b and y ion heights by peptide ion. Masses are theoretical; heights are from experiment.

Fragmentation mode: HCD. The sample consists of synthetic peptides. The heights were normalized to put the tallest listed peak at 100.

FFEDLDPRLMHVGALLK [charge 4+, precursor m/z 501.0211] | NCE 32
147.11 ... 17 y1, 260.20 ... 8 y2, 295.14 ... 13 b2, 300.71 ... 2 y6++, 369.24 ... 4 y7++
373.28 ... 3 y3, 412.25 ... 100 y11+++, 424.19 ... 3 b3, 444.32 ... 1 y4, 488.29 ... 25 y13+++
501.34 ... 25 y5, 526.63 ... 3 y14+++, 539.21 ... 4 b4, 569.65 ... 3 y15+++, 600.41 ... 14 y6
617.88 ... 76 y11++, 618.67 ... 1 y16+++, 618.99 ... 2 b16+++, 632.81 ... 2 b10++, 652.30 ... 1 b5
675.39 ... 2 y12++, 731.93 ... 4 y13++, 737.47 ... 3 y7, 767.32 ... 3 b6, 789.45 ... 16 y14++
853.97 ... 6 y15++

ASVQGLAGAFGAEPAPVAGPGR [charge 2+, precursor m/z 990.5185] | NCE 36
159.08 ... 2 b2, 175.12 ... 7 y1, 329.19 ... 9 y3, 386.21 ... 17 y4, 443.22 ... 4 b5
457.25 ... 15 y5, 556.31 ... 3 b6, 653.37 ... 28 y7, 724.41 ... 4 y8, 755.40 ... 2 b9
821.46 ... 100 y9, 950.51 ... 18 y10, 1021.54 ... 12 y11, 1078.56 ... 48 y12, 1225.63 ... 52 y13
1296.67 ... 18 y14, 1353.69 ... 64 y15, 1424.72 ... 45 b16, 1537.81 ... 7 y17, 1594.82 ... 12 b18

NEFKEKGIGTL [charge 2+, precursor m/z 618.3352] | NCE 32
132.10 ... 23 y1, 233.15 ... 35 y2, 244.09 ... 100 b2, 290.17 ... 14 y3, 391.16 ... 39 b3
403.26 ... 2 y4, 423.26 ... 9 y8++, 460.28 ... 10 y5, 473.75 ... 5 b8++, 496.79 ... 44 y9++
519.26 ... 3 b4, 552.79 ... 19 b10++, 561.31 ... 14 y10++, 588.37 ... 27 y6, 648.30 ... 15 b5
717.41 ... 49 y7, 776.39 ... 9 b6, 833.42 ... 10 b7, 845.51 ... 69 y8, 946.50 ... 22 b8
992.58 ... 75 y9, 1003.52 ... 11 b9, 1104.57 ... 4 b10, 1121.62 ... 3 y10

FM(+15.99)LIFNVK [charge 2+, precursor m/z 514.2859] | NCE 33
147.11 ... 23 y1, 246.18 ... 11 y2, 295.11 ... 48 b2, 360.22 ... 17 y3, 408.20 ... 16 b3
440.75 ... 5 y7++, 507.29 ... 52 y4, 521.28 ... 4 b4, 620.38 ... 46 y5, 668.35 ... 1 b5
733.46 ... 100 y6, 880.50 ... 15 y7

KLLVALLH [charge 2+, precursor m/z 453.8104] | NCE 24
156.08 ... 100 y1, 242.19 ... 28 b2, 269.16 ... 22 y2, 355.27 ... 16 b3, 382.24 ... 9 y3
389.76 ... 1 y7++, 453.28 ... 40 y4, 525.38 ... 6 b5, 552.35 ... 38 y5, 638.46 ... 15 b6
665.43 ... 98 y6, 751.54 ... 45 b7, 778.52 ... 62 y7

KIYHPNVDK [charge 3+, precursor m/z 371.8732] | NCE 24
147.11 ... 12 y1, 262.14 ... 4 y2, 271.66 ... 7 b4++, 286.66 ... 100 y5++, 355.19 ... 13 y6++
361.21 ... 5 y3, 377.21 ... 4 b6++, 405.25 ... 2 b3, 426.74 ... 3 b7++, 436.72 ... 24 y7++
475.25 ... 13 y4, 484.25 ... 13 b8++, 493.26 ... 45 y8++, 542.31 ... 25 b4, 572.30 ... 39 y5
709.36 ... 7 y6, 872.43 ... 2 y7

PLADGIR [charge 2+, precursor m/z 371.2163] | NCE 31
175.12 ... 33 y1, 211.14 ... 24 b2, 282.18 ... 3 b3, 288.20 ... 4 y2, 345.22 ... 89 y3
460.25 ... 13 y4, 531.29 ... 100 y5, 644.37 ... 85 y6

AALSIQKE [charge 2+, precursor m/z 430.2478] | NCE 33
143.08 ... 54 b2, 148.06 ... 67 y1, 256.17 ... 14 b3, 276.16 ... 83 y2, 343.20 ... 9 b4
404.21 ... 39 y3, 517.30 ... 24 y4, 604.33 ... 100 y5, 717.41 ... 41 y6, 788.45 ... 17 y7

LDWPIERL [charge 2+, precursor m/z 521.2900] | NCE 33
229.12 ... 7 b2, 288.20 ... 4 y2, 314.19 ... 12 y5++, 407.23 ... 4 y6++, 415.20 ... 2 b3
417.25 ... 6 y3, 530.33 ... 11 y4, 627.38 ... 100 y5, 813.46 ... 19 y6, 928.49 ... 11 y7

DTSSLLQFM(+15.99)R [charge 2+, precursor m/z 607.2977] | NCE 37
175.12 ... 69 y1, 217.08 ... 93 b2, 304.11 ... 5 b3, 322.15 ... 29 y2, 355.69 ... 2 y5++
391.15 ... 7 b4, 469.22 ... 48 y3, 504.23 ... 5 b5, 597.28 ... 90 y4, 710.37 ... 100 y5
823.45 ... 29 y6, 910.48 ... 26 y7, 997.51 ... 24 y8

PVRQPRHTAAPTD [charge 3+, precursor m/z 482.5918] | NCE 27
134.04 ... 7 y1, 235.09 ... 2 y2, 332.15 ... 10 y3, 486.78 ... 1 b8++, 522.30 ... 11 b9++
557.82 ... 100 b10++, 656.87 ... 14 b12++

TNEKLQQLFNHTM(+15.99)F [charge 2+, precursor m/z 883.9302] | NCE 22
414.17 ... 20 y3, 586.32 ... 40 b5, 665.27 ... 40 y5, 714.38 ... 40 b6, 727.87 ... 40 b12++
776.38 ... 20 y12++, 801.39 ... 100 b13++, 812.34 ... 60 y6, 842.44 ... 20 b7, 925.42 ... 20 y7
955.52 ... 20 b8, 1102.59 ... 20 b9, 1294.62 ... 20 y10

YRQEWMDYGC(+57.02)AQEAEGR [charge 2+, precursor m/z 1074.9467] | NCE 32
175.12 ... 14 y1, 232.14 ... 45 y2, 320.17 ... 16 b2, 361.18 ... 6 y3, 432.22 ... 30 y4
448.23 ... 4 b3, 561.26 ... 8 y5, 577.27 ... 22 b4, 689.32 ... 5 y6, 760.36 ... 6 y7
763.35 ... 6 b5, 786.81 ... 1 y13++, 859.34 ... 2 b13++, 894.39 ... 7 b6, 920.39 ... 4 y8
959.38 ... 2 b15++, 977.41 ... 16 y9, 993.42 ... 3 y16++, 1009.42 ... 100 b7, 1140.47 ... 95 y10
1172.48 ... 5 b8, 1229.50 ... 4 b9, 1255.50 ... 15 y11, 1386.54 ... 12 y12, 1389.54 ... 3 b10
1460.57 ... 3 b11, 1572.62 ... 12 y13, 1588.63 ... 4 b12, 1701.66 ... 4 y14, 1717.67 ... 7 b13
1788.71 ... 2 b14, 1829.72 ... 5 y15, 1917.75 ... 7 b15, 1974.77 ... 2 b16